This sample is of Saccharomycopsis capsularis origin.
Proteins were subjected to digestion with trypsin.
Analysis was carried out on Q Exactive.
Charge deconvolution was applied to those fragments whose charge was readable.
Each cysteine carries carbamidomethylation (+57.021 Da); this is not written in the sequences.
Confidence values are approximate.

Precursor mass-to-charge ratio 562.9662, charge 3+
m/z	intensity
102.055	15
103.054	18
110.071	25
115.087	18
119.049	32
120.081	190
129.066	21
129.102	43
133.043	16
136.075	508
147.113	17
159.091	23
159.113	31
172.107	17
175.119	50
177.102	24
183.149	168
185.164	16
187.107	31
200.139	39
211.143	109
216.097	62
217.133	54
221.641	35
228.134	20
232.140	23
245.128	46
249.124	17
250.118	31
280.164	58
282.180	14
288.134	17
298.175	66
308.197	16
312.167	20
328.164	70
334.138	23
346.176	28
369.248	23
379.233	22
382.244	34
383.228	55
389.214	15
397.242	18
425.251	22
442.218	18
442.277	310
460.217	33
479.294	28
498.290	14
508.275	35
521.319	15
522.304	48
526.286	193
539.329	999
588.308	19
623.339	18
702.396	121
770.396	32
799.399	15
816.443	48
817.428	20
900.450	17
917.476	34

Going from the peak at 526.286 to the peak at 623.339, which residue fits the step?
The gap equals 97.053 and corresponds to proline (P), which has a residue mass of 97.053.

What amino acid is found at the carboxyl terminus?
Arginine, R.

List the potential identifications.
PLSVEPFTNYPPLGR
Probability correct: 0.99

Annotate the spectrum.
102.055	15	immonium E
103.054	18	unknown
110.071	25	unknown
115.087	18	unknown
119.049	32	unknown
120.081	190	immonium F
129.066	21	unknown
129.102	43	unknown
133.043	16	unknown
136.075	508	immonium Y
147.113	17	unknown
159.091	23	unknown
159.113	31	int(SV-CO)
172.107	17	unknown
175.119	50	y1
177.102	24	unknown
183.149	168	a2
185.164	16	unknown
187.107	31	int(SV)
200.139	39	unknown
211.143	109	b2
216.097	62	int(TN)
217.133	54	int(PF-CO)
221.641	35	y4^2
228.134	20	unknown
232.140	23	y2
245.128	46	int(PF)
249.124	17	int(FT)
250.118	31	unknown
280.164	58	b3-H2O
282.180	14	unknown
288.134	17	unknown
298.175	66	b3
308.197	16	int(PPL)
312.167	20	unknown
328.164	70	int(PFT-H2O)
334.138	23	unknown
346.176	28	int(PFT)
369.248	23	a4
379.233	22	b4-H2O
382.244	34	unknown
383.228	55	unknown
389.214	15	unknown
397.242	18	b4
425.251	22	y4-NH3
442.218	18	unknown
442.277	310	y4
460.217	33	int(PFTN)
479.294	28	unknown
498.290	14	a5
508.275	35	b5-H2O
521.319	15	unknown
522.304	48	y5-NH3
526.286	193	b5
539.329	999	y5
588.308	19	unknown
623.339	18	b6
702.396	121	y6
770.396	32	unknown
799.399	15	y7-NH3
816.443	48	y7
817.428	20	unknown
900.450	17	y8-NH3
917.476	34	y8

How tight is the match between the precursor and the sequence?
Taking 562.9665 as the calculated m/z, the error equals -0.6 ppm.

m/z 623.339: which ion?
The signal at m/z 623.339 corresponds to b6, namely the first 6 residues (PLSVEP), charge 1+.

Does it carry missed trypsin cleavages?
None.